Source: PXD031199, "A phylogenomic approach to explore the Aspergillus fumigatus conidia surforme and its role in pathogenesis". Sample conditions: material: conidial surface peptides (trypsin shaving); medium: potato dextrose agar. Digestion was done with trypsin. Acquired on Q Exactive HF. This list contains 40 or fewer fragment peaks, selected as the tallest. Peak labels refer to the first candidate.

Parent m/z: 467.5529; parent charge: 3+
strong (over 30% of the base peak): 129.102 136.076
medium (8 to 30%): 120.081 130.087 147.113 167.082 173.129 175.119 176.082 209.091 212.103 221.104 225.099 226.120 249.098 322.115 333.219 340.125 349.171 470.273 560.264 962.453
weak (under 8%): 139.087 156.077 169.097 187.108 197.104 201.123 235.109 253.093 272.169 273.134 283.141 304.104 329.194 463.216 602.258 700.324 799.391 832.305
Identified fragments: y1 147.113; y3 333.219; y4 470.273; y6 700.324; y7 799.391; y8 962.453; b5 602.258; y1-H2O 129.102; y1-NH3 130.087; a2 187.108; int DSH-H2O 322.115; int DSH 340.125; imm Y 136.076
What it could be: {"VDSHYVDDHSVK": 0.99}
Chemical formula: C60H89N17O22
Error: +0.0 ppm
Intensity explained: 52%
Cleavages seen: 6 of 11
Neutral mass: 1399.637 Da
Stretches of unproven order: V1-H4, S10-V11